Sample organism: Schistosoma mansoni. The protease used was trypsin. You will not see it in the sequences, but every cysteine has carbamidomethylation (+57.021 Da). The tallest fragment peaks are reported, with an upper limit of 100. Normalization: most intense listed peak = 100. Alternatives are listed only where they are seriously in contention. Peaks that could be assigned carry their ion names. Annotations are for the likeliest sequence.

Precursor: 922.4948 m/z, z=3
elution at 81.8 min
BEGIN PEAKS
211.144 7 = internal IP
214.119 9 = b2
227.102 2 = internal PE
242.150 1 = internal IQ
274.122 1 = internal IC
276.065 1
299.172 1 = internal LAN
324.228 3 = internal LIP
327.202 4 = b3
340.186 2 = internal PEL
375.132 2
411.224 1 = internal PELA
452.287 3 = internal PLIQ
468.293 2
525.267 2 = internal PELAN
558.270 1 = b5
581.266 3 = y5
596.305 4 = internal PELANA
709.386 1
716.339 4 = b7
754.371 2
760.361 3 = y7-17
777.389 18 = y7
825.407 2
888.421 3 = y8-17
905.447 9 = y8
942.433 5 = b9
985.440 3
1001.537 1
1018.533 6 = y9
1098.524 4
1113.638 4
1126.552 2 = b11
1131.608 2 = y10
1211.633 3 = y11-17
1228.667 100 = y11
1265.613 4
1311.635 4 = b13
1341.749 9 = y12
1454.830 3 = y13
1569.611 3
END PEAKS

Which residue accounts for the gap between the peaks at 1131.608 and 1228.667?
Subtraction gives 97.059, which matches the residue mass of proline (P) (97.053).

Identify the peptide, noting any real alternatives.
NVICAGTPELANALIPLIQPVGYARD [0.99]

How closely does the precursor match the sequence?
Theory gives m/z 922.4933; the error is then +1.6 ppm.